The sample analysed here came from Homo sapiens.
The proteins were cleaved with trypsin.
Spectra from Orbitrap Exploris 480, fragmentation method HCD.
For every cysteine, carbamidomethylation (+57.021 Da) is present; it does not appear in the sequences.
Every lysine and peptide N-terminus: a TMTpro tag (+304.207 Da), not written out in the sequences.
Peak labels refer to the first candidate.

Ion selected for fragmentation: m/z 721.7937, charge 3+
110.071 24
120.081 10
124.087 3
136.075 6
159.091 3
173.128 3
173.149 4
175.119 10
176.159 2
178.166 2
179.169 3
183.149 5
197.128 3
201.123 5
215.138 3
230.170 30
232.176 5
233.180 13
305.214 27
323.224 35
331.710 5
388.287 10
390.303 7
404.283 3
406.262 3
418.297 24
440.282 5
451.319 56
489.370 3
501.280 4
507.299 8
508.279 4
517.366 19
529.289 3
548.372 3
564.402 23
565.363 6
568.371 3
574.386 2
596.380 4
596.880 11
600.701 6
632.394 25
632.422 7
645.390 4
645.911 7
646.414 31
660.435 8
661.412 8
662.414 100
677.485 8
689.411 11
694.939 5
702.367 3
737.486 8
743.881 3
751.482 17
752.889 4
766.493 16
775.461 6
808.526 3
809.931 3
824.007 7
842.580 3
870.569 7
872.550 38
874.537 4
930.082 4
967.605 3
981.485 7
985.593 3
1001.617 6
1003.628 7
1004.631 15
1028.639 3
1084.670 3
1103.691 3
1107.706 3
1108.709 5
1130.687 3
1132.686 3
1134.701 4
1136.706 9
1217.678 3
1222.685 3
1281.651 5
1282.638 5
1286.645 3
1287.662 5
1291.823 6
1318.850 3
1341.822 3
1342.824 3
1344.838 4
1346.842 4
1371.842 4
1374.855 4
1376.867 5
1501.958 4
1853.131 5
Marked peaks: no ion series assigned
Best candidate: no peptide assigned
Neutral mass: 2162.359 Da